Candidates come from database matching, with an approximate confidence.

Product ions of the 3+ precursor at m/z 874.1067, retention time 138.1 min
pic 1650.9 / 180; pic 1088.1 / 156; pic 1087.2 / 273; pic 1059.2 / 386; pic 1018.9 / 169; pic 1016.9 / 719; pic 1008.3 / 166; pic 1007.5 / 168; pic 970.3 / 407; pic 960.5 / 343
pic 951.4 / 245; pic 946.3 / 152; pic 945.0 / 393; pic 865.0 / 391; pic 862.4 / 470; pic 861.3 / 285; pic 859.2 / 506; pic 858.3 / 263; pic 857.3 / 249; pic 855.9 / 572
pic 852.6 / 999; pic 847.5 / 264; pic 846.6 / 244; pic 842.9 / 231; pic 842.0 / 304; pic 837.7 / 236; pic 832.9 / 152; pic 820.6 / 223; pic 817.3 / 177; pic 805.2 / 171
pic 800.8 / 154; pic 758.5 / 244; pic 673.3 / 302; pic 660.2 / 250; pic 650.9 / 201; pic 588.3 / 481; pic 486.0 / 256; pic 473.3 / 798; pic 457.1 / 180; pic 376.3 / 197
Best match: (tmt)-C(cam)IAVGESDGSIW(diox)NPDGIDPK(tmt)
Probability: 0.35
Other contenders: other, probability 0.65
Precursor neutral mass: 2619.298 Da
Fragment assignments:
- 473.3: y2
- 1016.9: b17^2+
- 588.3: y3
- 970.3: y7
- 1059.2: y18^2+
- 960.5: b16^2+
- 673.3: b4
- 486.0: y7^2+
- 660.2: b11^2+
- 951.4: b16-H2O^2+
- 758.5: y5
- 837.7: y13^2+
- 650.9: b11-H2O^2+
- 376.3: y1
- 817.3: b13-H2O^2+ or b13-NH3^2+
- 946.3: b7 or y15^2+

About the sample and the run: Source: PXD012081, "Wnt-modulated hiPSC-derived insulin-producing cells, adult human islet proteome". The sample was obtained from Homo sapiens. Sample conditions: run type: fraction series; material: hiPSC-derived pancreatic endocrine cells and adult pancreatic islets (mixed in TMT pool); extract: basic pH reversed-phase peptide fraction. The sample was digested using trypsin. Instrument: Orbitrap Fusion, CID. Fragment masses are of low resolution, good to about 0.5 m/z.